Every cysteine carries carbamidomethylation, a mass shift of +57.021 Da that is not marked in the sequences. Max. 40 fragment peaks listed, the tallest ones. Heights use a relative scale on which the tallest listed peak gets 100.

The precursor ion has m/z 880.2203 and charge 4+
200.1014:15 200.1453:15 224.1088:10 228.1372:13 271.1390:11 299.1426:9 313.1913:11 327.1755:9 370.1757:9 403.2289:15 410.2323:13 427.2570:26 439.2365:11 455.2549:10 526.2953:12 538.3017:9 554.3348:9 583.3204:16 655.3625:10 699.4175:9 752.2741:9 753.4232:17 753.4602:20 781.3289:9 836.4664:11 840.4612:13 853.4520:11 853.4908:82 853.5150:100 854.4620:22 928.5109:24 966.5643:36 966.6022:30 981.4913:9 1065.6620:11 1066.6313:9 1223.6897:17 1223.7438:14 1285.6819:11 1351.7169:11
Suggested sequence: AQAALQAVSAVQSGSLALSGGPSNEGTVLPGQSPVLR, 90%
Modifications: none
Elemental formula: C150H253N45O52
Calculated monoisotopic mass: 3516.8536 Da
Error: -0.4 ppm
Matched intensity: 41%
Backbone bonds with an ion: 12 of 36
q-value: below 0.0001
From protein: Polypyrimidine tract-binding protein 3 (PTBP3, O95758)
Position in protein: 147-183
Order not shown by the fragments: A1-Q2, A4-L5, A7-V8, A10-G20, G21-E25, G26-T27, P30-G31, Q32-R37
Matched peaks: b2 at 200.1014, b3 at 271.1390, b5 at 455.2549, y5-NH3 at 554.3348, b6 at 583.3204, y6 at 699.4175, b8 at 753.4232, y8-NH3 at 836.4664, b9 at 840.4612, y8 at 853.4908, y17^2 at 854.4620, y9 at 966.5643, y10 at 1065.6620, y12 at 1223.6897, b15-H2O at 1351.7169

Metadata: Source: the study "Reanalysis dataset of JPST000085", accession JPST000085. Sample origin: Homo sapiens. Sample details: strain: 585A1 induced pluripotent stem cell line; material: cells. Protein cleavage by trypsin. The mass spectrometer was TripleTOF 5600.